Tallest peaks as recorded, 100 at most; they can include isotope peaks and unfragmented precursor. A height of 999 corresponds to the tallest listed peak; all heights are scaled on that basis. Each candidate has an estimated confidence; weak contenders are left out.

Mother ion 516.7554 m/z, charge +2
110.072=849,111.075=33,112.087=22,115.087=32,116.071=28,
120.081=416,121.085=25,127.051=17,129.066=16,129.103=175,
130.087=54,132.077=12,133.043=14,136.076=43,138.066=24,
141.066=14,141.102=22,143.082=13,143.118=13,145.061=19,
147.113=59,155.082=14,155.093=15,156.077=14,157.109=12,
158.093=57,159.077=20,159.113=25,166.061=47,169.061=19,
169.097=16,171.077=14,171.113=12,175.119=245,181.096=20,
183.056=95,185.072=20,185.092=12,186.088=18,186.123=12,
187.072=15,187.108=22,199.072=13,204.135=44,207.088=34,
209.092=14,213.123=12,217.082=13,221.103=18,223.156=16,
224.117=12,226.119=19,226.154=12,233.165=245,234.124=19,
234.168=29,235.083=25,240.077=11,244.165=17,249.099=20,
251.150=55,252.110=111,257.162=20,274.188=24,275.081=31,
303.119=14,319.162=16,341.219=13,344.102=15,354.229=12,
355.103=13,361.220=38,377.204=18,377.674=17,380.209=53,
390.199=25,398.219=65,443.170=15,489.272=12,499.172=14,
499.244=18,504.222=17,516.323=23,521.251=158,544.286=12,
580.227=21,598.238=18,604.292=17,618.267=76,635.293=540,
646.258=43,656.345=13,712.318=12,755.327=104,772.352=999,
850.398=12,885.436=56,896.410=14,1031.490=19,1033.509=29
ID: FIHNC(cam)SVR (99%)
Modified residues: carbamidomethylation on C5 | Formula: C44H69N15O12S | Mass error: -0.8 ppm | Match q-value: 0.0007
Marked peaks:
y6: 772.352
immonium H: 110.072
y5: 635.293
immonium F: 120.081
a2: 233.165
y1: 175.119
y4: 521.251
internal-HN: 252.110
y6-17: 755.327
y5-17: 618.267
b3: 398.219
y1-17: 158.093
y7: 885.436
internal-IH: 251.150
b3-18: 380.209
y3: 361.220
immonium H isotope: 111.075
internal-NC(cam): 275.081
a2 isotope: 234.168
immonium F isotope: 121.085
internal-SV-28: 159.113
y2: 274.188
immonium R-17: 112.087
internal-SV: 187.108
y2-17: 257.162
y4-17: 504.222
y6-18^2: 377.674
internal-SV-18: 169.097
internal-IH-28: 223.156
immonium C(cam): 133.043
internal-HNC(cam)S: 499.172
internal-HN-28: 224.117
y1-18: 157.109

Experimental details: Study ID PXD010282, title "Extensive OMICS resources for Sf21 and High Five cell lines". Organisms in this study: Spodoptera frugiperda and Trichoplusia ni. Conditions of this sample: strain: Sf21; material: cells; extract: tryptic peptides, high pH reversed-phase prefractionated; method: MaxQuant Andromeda peak list, HCD FTMS. The digesting enzyme was trypsin. Fragment peaks have been charge-reduced to 1+ wherever their charge could be determined.